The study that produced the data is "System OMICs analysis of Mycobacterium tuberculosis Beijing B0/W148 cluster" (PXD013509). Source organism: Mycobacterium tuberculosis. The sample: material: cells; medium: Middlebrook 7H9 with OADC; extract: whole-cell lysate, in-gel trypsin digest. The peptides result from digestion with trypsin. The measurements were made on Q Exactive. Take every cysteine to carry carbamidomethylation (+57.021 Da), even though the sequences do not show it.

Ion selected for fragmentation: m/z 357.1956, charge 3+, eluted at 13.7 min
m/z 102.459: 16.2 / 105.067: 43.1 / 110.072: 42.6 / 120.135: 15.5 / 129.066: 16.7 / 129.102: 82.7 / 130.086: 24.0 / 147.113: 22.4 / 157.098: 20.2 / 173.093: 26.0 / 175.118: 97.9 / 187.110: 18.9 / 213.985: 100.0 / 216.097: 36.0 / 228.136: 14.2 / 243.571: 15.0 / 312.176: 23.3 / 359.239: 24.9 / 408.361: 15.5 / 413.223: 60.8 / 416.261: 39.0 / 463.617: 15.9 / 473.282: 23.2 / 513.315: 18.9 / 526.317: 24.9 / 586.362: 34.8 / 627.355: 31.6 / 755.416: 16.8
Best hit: SQVGATITHR
Match confidence: confident, 99%
Calculated mass: 1068.5676 Da | Organism: Mycobacterium tuberculosis
Peak identities:
y1 175.118
y3 413.223
imm H 110.072
b2 216.097
y5 627.355
y2 312.176
y7 755.416